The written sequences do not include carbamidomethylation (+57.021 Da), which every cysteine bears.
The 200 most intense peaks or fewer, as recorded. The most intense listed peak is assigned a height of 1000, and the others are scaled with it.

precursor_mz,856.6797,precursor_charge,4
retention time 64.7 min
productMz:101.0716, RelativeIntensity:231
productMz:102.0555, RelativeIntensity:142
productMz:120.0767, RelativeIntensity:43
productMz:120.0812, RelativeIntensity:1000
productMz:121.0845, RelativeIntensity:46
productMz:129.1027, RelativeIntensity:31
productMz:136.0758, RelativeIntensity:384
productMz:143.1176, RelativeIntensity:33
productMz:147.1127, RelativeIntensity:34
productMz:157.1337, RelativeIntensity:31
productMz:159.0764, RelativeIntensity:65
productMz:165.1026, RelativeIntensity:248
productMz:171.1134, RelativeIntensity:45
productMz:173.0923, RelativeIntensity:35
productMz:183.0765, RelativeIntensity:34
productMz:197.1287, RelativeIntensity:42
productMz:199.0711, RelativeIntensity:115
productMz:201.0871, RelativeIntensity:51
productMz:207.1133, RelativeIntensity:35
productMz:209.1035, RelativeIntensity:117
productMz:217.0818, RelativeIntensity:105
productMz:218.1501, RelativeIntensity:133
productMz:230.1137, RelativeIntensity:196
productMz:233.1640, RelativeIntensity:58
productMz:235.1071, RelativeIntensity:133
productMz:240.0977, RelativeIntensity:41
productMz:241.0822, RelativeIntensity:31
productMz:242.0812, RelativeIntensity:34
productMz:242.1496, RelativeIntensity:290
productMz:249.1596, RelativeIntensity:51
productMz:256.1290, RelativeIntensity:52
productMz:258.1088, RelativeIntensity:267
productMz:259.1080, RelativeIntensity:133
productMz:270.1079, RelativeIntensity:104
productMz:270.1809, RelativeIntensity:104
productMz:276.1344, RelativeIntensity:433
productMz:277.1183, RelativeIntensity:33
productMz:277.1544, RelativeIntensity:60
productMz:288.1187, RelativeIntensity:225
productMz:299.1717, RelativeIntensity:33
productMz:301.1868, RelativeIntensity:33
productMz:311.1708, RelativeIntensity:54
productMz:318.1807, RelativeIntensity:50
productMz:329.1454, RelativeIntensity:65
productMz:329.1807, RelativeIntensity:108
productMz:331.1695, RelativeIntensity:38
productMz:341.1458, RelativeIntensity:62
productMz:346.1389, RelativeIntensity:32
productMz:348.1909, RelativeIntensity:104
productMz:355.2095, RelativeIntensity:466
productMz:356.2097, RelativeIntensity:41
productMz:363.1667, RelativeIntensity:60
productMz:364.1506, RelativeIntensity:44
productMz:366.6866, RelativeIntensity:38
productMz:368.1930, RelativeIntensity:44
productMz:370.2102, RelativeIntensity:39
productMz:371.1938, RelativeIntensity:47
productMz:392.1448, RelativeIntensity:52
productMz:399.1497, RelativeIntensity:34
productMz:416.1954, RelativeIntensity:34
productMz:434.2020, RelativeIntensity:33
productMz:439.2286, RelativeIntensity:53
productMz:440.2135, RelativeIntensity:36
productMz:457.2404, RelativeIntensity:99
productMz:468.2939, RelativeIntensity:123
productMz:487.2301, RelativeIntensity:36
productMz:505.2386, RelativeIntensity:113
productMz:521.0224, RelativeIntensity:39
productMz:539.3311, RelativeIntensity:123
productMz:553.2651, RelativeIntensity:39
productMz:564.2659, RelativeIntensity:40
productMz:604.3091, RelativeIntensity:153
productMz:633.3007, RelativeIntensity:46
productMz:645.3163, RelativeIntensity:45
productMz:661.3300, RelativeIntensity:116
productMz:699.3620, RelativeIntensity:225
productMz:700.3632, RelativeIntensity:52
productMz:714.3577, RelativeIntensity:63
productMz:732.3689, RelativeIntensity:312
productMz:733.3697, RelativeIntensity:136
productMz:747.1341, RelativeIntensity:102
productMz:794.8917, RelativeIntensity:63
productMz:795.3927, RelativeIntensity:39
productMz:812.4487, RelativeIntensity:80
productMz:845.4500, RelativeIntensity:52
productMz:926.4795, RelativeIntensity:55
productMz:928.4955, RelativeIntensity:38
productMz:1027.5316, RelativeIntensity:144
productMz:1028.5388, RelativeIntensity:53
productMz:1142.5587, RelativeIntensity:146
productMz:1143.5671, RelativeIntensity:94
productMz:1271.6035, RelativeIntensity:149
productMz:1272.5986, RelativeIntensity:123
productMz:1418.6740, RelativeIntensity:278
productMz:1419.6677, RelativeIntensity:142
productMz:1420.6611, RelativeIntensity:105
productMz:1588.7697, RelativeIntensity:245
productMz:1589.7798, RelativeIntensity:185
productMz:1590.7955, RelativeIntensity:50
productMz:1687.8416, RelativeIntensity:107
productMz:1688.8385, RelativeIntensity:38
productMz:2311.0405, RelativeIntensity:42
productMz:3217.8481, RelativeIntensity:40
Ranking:
- FQSAAVGALQEASEAYLVGLFEDTNLCAIHAK, very high, 99%
Modified residues: only the fixed ones; Calculated monoisotopic mass: 3422.6817 Da; Precursor mass error: +2.3 ppm; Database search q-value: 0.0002; Protein: Histone H3 (BOX15_Mlig001513g1, A0A267GVP0); Position in protein: 85-116; Residues the ladder does not order: F1-Q2, Q10-L17, G19-L20
Marked peaks:
101.0716	Q immonium
102.0555	E immonium
120.0812	F immonium
121.0845	F immonium iso1
129.1027	y1-H2O
136.0758	Y immonium
143.1176	internal AV-CO
147.1127	y1
159.0764	internal SA
171.1134	internal AV
173.0923	internal EA-CO
183.0765	internal EA-H2O
199.0711	internal SE-H2O
201.0871	internal EA
207.1133	internal AY-CO
209.1035	internal HA
217.0818	internal SE
218.1501	y2
230.1137	internal SAA
235.1071	internal AY
240.0977	internal QE-H2O
242.1496	internal LQ
249.1596	internal YL-CO
258.1088	internal QE
259.1080	b2-NH3
270.1079	internal EAS-H2O
270.1809	internal LVG
276.1344	b2
277.1183	internal FE
277.1544	internal YL
288.1187	internal EAS
299.1717	internal AAVG
311.1708	internal TNL-H2O
318.1807	internal GLF
329.1454	internal QEA
329.1807	internal TNL
346.1389	b3-NH3
348.1909	internal AYL
355.2095	y3
356.2097	y3 iso1
363.1667	b3
364.1506	internal EAY
370.2102	internal GALQ
371.1938	internal LQE
392.1448	internal FED
416.1954	b4-H2O
434.2020	b4
468.2939	y4
487.2301	b5-H2O
505.2386	b5
539.3311	y5
604.3091	b6
661.3300	b7
699.3620	y6
700.3632	y6 iso1
714.3577	b8-H2O
732.3689	b8
733.3697	b8 iso1
794.8917	y14^2
795.3927	y14^2 iso1
812.4487	y7
845.4500	b9
926.4795	y8
1027.5316	y9
1028.5388	y9 iso1
1142.5587	y10
1143.5671	y10 iso1
1271.6035	y11
1272.5986	y11 iso1
1418.6740	y12
1419.6677	y12 iso1
1420.6611	y12 iso2
1588.7697	y14
1589.7798	y14 iso1
1590.7955	y14 iso2
1687.8416	y15
1688.8385	y15 iso1

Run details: The sample was prepared from Macrostomum lignano. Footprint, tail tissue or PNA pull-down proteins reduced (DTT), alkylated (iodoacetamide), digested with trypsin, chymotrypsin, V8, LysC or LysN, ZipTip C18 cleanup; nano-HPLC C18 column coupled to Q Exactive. Sample details: strain: DV1; material: tail tissue; extract: deglycosylated. Protease used: trypsin. MS instrument: Q Exactive | fragmentation: HCD.